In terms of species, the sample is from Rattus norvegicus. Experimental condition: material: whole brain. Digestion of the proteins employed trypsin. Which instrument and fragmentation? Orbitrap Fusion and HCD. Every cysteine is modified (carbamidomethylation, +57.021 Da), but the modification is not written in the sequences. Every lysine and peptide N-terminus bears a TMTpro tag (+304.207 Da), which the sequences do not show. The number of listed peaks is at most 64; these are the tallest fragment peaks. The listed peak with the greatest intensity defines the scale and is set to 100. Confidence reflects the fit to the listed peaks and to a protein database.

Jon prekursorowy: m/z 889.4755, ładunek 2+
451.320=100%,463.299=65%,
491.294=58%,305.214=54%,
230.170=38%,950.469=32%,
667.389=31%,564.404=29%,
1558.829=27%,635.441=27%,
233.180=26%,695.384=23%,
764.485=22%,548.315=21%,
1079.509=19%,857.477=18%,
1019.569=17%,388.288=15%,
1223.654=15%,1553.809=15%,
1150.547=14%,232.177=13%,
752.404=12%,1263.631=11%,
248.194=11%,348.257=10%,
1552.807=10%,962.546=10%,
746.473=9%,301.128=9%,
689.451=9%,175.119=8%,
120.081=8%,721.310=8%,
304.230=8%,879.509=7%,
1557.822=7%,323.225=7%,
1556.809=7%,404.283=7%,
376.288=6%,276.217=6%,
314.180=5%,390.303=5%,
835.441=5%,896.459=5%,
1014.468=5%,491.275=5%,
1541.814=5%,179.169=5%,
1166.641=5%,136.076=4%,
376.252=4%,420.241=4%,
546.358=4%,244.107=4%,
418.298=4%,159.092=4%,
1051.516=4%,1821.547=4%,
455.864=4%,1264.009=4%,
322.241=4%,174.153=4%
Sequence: WGFGM[Oxidation]DEALK 0.99
Share of listed intensity explained: 66%
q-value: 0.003
Residues the ladder does not order: none
Fragment matches: 120.081 [imm F], 159.092 [imm W], 305.214 [whole tag], 451.320 [y1], 463.299 [a1], 491.294 [b1], 548.315 [b2], 564.404 [y2], 635.441 [y3], 667.389 [a3], 695.384 [b3], 746.473 [y4-H2O], 752.404 [b4], 764.485 [y4], 835.441 [b5-CH4SO], 857.477 [prec-CH4SO^2], 879.509 [y5], 950.469 [b6-CH4SO], 962.546 [y6-CH4SO], 1014.468 [b6], 1019.569 [y7-CH4SO], 1079.509 [b7-CH4SO], 1150.547 [b8-CH4SO], 1166.641 [y8-CH4SO], 1223.654 [y9-CH4SO], 1263.631 [b9-CH4SO]